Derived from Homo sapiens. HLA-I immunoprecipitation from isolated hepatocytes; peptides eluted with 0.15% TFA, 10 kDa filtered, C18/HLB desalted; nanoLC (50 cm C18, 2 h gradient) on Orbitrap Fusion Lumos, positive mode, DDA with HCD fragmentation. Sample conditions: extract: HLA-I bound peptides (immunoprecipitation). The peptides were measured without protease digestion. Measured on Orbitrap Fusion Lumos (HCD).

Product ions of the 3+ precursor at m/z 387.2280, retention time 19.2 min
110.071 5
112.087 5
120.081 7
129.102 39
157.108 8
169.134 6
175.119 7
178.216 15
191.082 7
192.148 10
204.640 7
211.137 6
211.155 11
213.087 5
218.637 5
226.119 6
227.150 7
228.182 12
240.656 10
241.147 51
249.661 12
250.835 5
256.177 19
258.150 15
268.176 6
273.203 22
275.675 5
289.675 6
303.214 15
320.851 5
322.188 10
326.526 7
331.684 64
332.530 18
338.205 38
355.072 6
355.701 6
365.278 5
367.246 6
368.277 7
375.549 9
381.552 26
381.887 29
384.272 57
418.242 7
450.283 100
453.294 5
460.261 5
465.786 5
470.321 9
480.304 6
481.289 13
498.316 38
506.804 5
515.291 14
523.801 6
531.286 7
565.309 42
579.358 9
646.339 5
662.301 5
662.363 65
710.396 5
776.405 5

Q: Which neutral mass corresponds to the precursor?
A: First m/z − 1.00728, then × 3: 1158.662 Da.

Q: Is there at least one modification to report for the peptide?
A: No.

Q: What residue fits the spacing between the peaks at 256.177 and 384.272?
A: The gap is 128.095, which matches lysine (K), residue mass 128.095.

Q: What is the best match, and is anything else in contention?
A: RVKNPDKRF (prob. 0.99)

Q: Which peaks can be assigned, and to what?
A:
y3 450.28
y5 662.36
y5++ 331.68
b3 384.27
b4-NH3++ 241.15
y4 565.31
b4 498.32
precursor-NH3+++ isotope 381.89
precursor-NH3+++ 381.55
b2 256.18
b4-NH3 481.29
b4++ 249.66
a2 228.18
b4-H2O++ 240.66
y2 322.19
a4 470.32
b2-NH3++ 120.08
b3-NH3 367.25
b6++ 355.70
b4-H2O 480.30
b5-NH3++ 289.68
R-NH3 immonium 112.09
internal PD 213.09
y6 776.41
b6 710.40

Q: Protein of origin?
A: Sorting nexin-4 (SNX4, O95219), residues 212 to 220.

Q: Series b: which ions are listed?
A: b2, b3, b4 and b6.

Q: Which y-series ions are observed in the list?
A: y2, y3, y4, y5 and y6.